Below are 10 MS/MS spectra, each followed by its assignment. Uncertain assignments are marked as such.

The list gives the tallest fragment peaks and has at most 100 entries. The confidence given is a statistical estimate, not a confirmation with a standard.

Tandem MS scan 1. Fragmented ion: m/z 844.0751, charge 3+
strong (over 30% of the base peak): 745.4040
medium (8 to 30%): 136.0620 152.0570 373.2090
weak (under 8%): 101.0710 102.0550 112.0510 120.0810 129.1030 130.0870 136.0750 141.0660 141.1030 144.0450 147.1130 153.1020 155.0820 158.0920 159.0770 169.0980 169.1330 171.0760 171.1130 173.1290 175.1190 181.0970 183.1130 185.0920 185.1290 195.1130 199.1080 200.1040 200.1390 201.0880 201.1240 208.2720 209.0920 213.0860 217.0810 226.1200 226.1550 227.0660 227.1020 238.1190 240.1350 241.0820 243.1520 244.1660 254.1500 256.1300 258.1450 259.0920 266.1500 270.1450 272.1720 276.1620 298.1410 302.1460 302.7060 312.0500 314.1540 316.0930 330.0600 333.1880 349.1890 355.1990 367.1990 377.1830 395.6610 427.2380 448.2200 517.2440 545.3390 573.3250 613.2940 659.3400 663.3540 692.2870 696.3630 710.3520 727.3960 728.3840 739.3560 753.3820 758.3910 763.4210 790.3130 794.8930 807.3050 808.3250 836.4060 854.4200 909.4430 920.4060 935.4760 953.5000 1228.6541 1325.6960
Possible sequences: {"QVSPAS[Phospho]ASAQPTPPATLASDTVPEK": "50%", "QVS[Phospho]PASASAQPTPPATLASDTVPEK": "20%", "QVSPASAS[Phospho]AQPTPPATLASDTVPEK": "15%", "other": "15%"}
Fragment annotation under the best match:
* 101.07 = a1
* 102.06 = immonium E
* 129.10 = y1-H2O
* 130.09 = y1-NH3
* 147.11 = y1
* 200.14 = a2
* 258.15 = y2-H2O
* 298.14 = b3-NH3
* 355.20 = y3-H2O
* 373.21 = y3
* 573.33 = y5
* 663.35 = y13++
* 710.35 = b8-H3PO4
* 739.36 = y22+++
* 790.31 = b8-H2O
* 808.33 = b8
* 909.44 = b10-H3PO4
* 1228.65 = y12
* 1325.70 = y13

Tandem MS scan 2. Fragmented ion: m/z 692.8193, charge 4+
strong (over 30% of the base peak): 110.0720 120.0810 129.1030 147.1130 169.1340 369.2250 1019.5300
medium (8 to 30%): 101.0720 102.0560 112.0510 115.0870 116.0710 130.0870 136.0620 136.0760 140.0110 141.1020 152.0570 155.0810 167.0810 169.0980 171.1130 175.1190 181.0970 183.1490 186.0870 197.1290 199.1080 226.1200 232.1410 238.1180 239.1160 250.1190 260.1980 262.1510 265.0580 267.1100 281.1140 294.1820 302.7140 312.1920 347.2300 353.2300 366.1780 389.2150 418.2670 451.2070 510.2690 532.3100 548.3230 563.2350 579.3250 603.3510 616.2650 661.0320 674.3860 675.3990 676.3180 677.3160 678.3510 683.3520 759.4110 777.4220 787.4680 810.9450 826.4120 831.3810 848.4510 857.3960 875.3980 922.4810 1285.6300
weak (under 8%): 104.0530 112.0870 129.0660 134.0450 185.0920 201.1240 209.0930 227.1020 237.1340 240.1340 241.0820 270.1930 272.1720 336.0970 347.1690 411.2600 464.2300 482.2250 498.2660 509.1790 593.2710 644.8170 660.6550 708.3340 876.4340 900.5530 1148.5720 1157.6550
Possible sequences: {"APS[Phospho]PM[Oxidation]NGEHMPQTHEQLLAANASLK": "70%", "APS[Phospho]PMNGEHM[Oxidation]PQTHEQLLAANASLK": "30%"}
Fragment annotation under the best match:
* 101.07 = immonium Q
* 102.06 = immonium E
* 104.05 = immonium M
* 110.07 = immonium H
* 129.10 = y1-H2O
* 130.09 = y1-NH3
* 141.10 = a2
* 147.11 = y1
* 169.10 = b2
* 201.12 = y4-NH3++
* 238.12 = b3-H3PO4
* 260.20 = y2
* 336.10 = b3
* 347.23 = y3
* 418.27 = y4
* 464.23 = int PQTH
* 509.18 = b9++
* 532.31 = y5
* 579.33 = y11++
* 593.27 = int PQTHE
* 603.35 = y6
* 674.39 = y7
* 787.47 = y8
* 810.95 = y15++
* 900.55 = y9
* 1157.66 = y11

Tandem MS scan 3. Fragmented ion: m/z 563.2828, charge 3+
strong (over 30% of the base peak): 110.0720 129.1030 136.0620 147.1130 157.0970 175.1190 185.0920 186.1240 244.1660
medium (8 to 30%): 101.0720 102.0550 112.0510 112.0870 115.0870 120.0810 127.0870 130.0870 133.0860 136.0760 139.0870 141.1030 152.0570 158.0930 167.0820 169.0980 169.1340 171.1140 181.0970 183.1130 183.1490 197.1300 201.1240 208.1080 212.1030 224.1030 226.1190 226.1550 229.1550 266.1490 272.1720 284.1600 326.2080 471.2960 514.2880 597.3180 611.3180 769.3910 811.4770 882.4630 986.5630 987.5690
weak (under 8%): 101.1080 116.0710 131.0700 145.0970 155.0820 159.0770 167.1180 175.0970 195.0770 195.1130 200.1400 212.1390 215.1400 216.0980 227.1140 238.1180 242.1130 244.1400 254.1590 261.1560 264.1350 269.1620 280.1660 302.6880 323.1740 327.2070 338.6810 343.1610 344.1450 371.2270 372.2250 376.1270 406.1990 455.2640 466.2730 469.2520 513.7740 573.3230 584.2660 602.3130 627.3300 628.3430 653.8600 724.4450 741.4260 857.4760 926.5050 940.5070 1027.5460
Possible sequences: {"SPVIS[Phospho]PTDSPRPLNK": "98%"}
Fragment annotation:
* 101.11 = immonium K
* 112.09 = immonium R-NH3
* 129.10 = y1-H2O
* 130.09 = y1-NH3
* 147.11 = y1
* 157.10 = a2
* 167.08 = b2-H2O
* 185.09 = b2
* 261.16 = y2
* 266.15 = b3-H2O
* 284.16 = b3
* 471.30 = y4
* 597.32 = y11-H3PO4++
* 653.86 = y12-H3PO4++
* 724.45 = y6
* 811.48 = y7
* 926.51 = y8
* 1027.55 = y9

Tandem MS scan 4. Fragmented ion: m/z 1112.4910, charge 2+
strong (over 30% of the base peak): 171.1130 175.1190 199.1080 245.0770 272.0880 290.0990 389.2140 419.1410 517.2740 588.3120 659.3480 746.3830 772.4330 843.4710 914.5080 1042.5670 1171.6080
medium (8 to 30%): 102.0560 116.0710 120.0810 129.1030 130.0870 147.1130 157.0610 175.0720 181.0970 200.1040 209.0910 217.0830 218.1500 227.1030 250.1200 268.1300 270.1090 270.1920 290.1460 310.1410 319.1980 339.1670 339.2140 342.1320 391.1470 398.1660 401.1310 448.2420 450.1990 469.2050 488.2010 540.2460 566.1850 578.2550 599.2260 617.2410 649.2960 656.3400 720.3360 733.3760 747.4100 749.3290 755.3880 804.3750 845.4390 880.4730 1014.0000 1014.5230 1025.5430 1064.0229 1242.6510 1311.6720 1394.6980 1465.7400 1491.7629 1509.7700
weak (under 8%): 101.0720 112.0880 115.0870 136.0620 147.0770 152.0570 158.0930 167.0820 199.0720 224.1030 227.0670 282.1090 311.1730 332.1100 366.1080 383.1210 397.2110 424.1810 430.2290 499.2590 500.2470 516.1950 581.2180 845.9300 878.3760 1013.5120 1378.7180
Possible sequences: {"SSDEPTPTS[Phospho]AEQAALAAQVDR": "95%", "SSDEPTPT[Phospho]SAEQAALAAQVDR": "5%"}
Fragment annotation under the best match:
* 101.07 = immonium Q
* 102.06 = immonium E
* 112.09 = immonium R-NH3
* 147.08 = a2
* 157.06 = b2-H2O
* 158.09 = y1-NH3
* 171.11 = int PT-CO
* 175.07 = b2
* 175.12 = y1
* 181.10 = int PT-H2O
* 199.11 = int PT
* 200.10 = int QA
* 209.09 = int EP-H2O
* 217.08 = int DE-CO
* 227.07 = int DE-H2O
* 227.10 = int EP
* 245.08 = int DE
* 272.09 = b3-H2O
* 290.10 = b3
* 290.15 = y2
* 332.11 = int SDE
* 342.13 = int DEP
* 366.11 = int PTS[Phospho]
* 389.21 = y3
* 391.15 = a4
* 397.21 = int PTPT
* 401.13 = b4-H2O
* 419.14 = b4
* 488.20 = a5
* 499.26 = y4-H2O
* 500.25 = y4-NH3
* 516.20 = b5
* 517.27 = y4
* 566.19 = int PTS[Phospho]AE
* 588.31 = y5
* 599.23 = b6-H2O
* 617.24 = b6
* 656.34 = y13-H3PO4++
* 659.35 = y6
* 755.39 = y15-H3PO4++
* 772.43 = y7
* 804.38 = y15++
* 843.47 = y8
* 914.51 = y9
* 1025.54 = y10-NH3
* 1042.57 = y10
* 1171.61 = y11
* 1242.65 = y12
* 1311.67 = y13-H3PO4
* 1509.77 = y15-H3PO4

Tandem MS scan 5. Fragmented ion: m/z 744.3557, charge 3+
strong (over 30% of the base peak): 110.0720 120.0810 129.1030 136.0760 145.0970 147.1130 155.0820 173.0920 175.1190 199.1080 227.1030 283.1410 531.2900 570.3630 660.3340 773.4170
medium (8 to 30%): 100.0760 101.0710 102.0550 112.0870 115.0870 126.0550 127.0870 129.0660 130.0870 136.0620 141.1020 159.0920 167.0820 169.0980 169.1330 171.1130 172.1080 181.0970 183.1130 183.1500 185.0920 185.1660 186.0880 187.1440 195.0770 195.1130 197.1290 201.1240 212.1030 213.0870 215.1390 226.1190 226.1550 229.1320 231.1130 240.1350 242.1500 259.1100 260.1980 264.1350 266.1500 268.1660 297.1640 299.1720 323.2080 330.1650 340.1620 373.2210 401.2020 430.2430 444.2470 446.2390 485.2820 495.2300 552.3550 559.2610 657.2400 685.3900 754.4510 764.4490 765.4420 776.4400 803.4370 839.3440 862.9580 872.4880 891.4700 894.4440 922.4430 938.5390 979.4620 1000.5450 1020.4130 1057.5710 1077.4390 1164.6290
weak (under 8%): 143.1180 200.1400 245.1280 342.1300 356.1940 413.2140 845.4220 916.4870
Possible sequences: {"RGT[Phospho]FDSLYGPGQVIETGPTR": "95%", "RGTFDS[Phospho]LYGPGQVIETGPTR": "5%"}
Fragment annotation under the best match:
* 101.07 = immonium Q
* 102.06 = immonium E
* 112.09 = immonium R-NH3
* 120.08 = immonium F
* 136.08 = immonium Y
* 175.12 = y1
* 212.10 = int GPG
* 266.15 = y5++
* 283.14 = int PGQ
* 297.16 = b3-H3PO4
* 340.16 = int GPGQ
* 356.19 = y3-NH3
* 373.22 = y3
* 401.20 = int IETG
* 413.21 = y4-NH3
* 430.24 = y4
* 531.29 = y5
* 559.26 = b5-H3PO4
* 657.24 = b5
* 660.33 = y6
* 773.42 = y7
* 839.34 = b7-H2O
* 845.42 = y16++
* 872.49 = y8
* 922.44 = b8-H3PO4
* 979.46 = b9-H3PO4
* 1000.55 = y9
* 1020.41 = b8
* 1057.57 = y10
* 1077.44 = b9

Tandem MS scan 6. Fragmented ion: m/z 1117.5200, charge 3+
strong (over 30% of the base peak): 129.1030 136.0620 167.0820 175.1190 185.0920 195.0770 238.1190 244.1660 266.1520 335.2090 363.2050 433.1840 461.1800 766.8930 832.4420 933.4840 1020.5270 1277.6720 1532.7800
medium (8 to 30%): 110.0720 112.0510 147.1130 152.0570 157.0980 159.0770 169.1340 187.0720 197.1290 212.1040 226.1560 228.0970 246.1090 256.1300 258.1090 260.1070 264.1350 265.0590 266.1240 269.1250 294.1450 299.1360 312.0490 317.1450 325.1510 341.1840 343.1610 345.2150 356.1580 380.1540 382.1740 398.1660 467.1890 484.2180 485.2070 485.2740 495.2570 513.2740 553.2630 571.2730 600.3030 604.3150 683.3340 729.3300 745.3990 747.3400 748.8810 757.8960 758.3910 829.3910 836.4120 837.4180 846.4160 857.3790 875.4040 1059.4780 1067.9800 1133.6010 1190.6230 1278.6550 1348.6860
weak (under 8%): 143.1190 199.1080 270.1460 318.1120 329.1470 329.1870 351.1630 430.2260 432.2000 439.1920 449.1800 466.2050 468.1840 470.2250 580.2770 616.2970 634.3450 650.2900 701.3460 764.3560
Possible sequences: {"LSSAAGEMQPNGSGAPS[Phospho]PVPSASGLSTPTSTTTPK": "70%", "LSSAAGEMQPNGS[Phospho]GAPSPVPSASGLSTPTSTTTPK": "15%"}
Fragment annotation under the best match:
* 129.10 = y1-H2O
* 147.11 = y1
* 226.16 = y2-H2O
* 228.10 = int SSA-H2O
* 238.12 = int PSA-H2O
* 244.17 = y2
* 246.11 = int SSA
* 256.13 = int PSA
* 258.11 = int AGE
* 269.13 = int PNG
* 270.15 = b3-H2O
* 317.15 = int SSAA
* 318.11 = int GEM
* 329.15 = int AAGE
* 341.18 = b4-H2O
* 343.16 = int PSAS
* 345.22 = y3
* 356.16 = int PNGS
* 430.23 = b5
* 461.18 = int PS[Phospho]PV
* 484.22 = int PNGSGA
* 616.30 = b7
* 634.35 = y6
* 729.33 = b8-H2O
* 747.34 = b8
* 757.90 = y16-H2O++
* 758.39 = y16-NH3++
* 766.89 = y16++
* 832.44 = y8
* 857.38 = b9-H2O
* 875.40 = b9
* 933.48 = y9
* 1020.53 = y10
* 1133.60 = y11
* 1190.62 = y12
* 1277.67 = y13
* 1348.69 = y14
* 1532.78 = y16

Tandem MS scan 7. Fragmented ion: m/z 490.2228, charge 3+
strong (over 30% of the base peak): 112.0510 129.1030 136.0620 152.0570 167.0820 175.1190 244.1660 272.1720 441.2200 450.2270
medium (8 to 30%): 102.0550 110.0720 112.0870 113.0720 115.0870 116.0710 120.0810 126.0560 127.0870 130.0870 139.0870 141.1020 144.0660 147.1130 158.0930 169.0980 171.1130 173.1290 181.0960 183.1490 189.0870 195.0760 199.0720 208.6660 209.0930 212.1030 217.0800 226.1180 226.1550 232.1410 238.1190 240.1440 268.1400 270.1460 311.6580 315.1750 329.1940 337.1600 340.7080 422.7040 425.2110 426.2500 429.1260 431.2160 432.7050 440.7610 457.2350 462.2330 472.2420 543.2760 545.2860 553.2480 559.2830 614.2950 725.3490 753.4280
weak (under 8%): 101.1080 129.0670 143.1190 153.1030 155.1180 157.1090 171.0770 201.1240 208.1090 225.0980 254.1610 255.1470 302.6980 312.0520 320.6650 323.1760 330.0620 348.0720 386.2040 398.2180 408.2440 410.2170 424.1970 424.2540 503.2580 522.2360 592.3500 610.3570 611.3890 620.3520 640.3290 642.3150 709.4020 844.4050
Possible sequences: {"RPSFGSDPTAT[Phospho]PR": "80%", "RPSFGSDPT[Phospho]ATPR": "5%", "other": "15%"}
Fragment annotation under the best match:
* 112.09 = immonium R-NH3
* 120.08 = immonium F
* 157.11 = y1-H2O
* 158.09 = y1-NH3
* 175.12 = y1
* 254.16 = b2
* 255.15 = y2-NH3
* 272.17 = y2
* 422.70 = b8++
* 426.25 = y4-H3PO4
* 545.29 = b5
* 614.30 = b6-H2O
* 844.41 = b8

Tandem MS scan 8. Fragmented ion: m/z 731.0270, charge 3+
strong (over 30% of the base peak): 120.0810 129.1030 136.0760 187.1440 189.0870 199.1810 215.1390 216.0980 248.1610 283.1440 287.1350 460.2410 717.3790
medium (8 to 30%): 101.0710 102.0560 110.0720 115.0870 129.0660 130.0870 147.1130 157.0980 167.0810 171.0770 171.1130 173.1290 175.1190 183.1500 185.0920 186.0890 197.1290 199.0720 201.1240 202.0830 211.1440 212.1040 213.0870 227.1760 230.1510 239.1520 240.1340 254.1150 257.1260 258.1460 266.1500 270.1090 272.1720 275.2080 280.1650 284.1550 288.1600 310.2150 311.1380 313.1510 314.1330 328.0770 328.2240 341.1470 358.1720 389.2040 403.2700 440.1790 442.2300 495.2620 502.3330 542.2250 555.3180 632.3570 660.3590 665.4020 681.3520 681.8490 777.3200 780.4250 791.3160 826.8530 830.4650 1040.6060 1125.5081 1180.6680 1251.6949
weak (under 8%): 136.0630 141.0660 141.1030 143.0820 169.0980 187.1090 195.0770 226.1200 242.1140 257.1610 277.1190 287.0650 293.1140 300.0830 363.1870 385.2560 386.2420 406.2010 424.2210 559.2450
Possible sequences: {"TNAANSPSVAAS[Phospho]PLLGSLPDTK": "95%"}
Fragment annotation:
* 129.10 = y1-H2O
* 130.09 = y1-NH3
* 147.11 = y1
* 199.07 = b2-NH3
* 216.10 = b2
* 230.15 = y2-H2O
* 240.13 = int SVA-H2O
* 248.16 = y2
* 257.13 = int NAA
* 258.15 = int SVA
* 270.11 = b3-NH3
* 287.14 = b3
* 314.13 = int PDT
* 341.15 = b4-NH3
* 358.17 = b4
* 363.19 = y3
* 442.23 = y4-H2O
* 460.24 = y4
* 542.23 = b6-NH3
* 555.32 = y5-H2O
* 559.25 = b6
* 660.36 = y6
* 717.38 = y7
* 830.47 = y8
* 1040.61 = y10
* 1180.67 = y12-H3PO4
* 1251.69 = y13-H3PO4

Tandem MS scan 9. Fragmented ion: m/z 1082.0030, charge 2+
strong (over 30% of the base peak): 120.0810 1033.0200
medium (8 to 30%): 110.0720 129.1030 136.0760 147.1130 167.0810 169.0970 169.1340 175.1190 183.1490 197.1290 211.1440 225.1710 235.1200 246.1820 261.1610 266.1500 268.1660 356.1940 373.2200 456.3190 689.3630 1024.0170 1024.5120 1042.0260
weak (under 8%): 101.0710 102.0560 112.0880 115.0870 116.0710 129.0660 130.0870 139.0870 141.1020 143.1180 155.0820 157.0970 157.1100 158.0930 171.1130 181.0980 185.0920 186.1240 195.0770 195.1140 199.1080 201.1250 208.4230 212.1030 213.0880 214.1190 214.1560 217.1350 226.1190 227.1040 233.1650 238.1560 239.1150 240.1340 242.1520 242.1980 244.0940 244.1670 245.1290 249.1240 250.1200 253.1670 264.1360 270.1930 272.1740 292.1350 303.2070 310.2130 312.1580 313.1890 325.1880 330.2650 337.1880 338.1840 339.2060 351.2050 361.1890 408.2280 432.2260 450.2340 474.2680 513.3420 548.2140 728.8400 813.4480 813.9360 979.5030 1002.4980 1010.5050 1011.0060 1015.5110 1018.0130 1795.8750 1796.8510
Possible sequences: {"RLPGIMS[Phospho]YFNQSGASTPTR": "45%", "RLPGIMSYFNQS[Phospho]GASTPTR": "30%", "RLPGIMSY[Phospho]FNQSGASTPTR": "10%"}
Fragment annotation under the best match:
* 101.07 = immonium Q
* 112.09 = immonium R-NH3
* 120.08 = immonium F
* 136.08 = immonium Y
* 157.11 = y1-H2O
* 158.09 = y1-NH3
* 175.12 = y1
* 242.20 = a2
* 253.17 = b2-NH3
* 268.17 = int LPG
* 270.19 = b2
* 356.19 = y3-NH3
* 373.22 = y3
* 474.27 = y4
* 689.36 = y7
* 1033.02 = precursor-H3PO4++

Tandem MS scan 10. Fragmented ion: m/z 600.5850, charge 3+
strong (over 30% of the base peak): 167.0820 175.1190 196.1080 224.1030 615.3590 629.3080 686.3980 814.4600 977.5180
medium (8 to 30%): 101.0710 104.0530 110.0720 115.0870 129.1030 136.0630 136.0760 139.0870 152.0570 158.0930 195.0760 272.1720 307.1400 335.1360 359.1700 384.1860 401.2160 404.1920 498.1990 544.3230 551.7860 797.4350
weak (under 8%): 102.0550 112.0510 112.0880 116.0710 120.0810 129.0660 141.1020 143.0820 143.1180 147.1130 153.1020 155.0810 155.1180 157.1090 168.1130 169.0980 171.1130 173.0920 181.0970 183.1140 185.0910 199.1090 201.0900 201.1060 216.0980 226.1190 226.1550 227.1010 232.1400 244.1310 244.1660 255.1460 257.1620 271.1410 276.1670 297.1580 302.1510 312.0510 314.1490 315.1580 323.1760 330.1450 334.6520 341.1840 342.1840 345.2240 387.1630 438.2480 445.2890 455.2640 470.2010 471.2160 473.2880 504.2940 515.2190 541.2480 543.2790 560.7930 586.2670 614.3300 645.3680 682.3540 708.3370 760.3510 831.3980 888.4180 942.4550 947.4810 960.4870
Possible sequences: {"RMNSQS[Phospho]QQMPMPER": "60%", "RMNS[Phospho]QSQQMPMPER": "30%"}
Fragment annotation under the best match:
* 101.07 = immonium Q
* 102.06 = immonium E
* 104.05 = immonium M
* 112.09 = immonium R-NH3
* 136.06 = b2-NH3++
* 157.11 = y1-H2O
* 158.09 = y1-NH3
* 175.12 = y1
* 315.16 = y5++
* 384.19 = b3-H2O
* 401.22 = y3
* 471.22 = b4-H2O
* 629.31 = y5
* 760.35 = y6
* 888.42 = y7

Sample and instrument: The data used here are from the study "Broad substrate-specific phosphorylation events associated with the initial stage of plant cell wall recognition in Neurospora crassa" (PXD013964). The sample derives from Neurospora crassa. The proteins were cleaved with trypsin. Acquired on Q Exactive.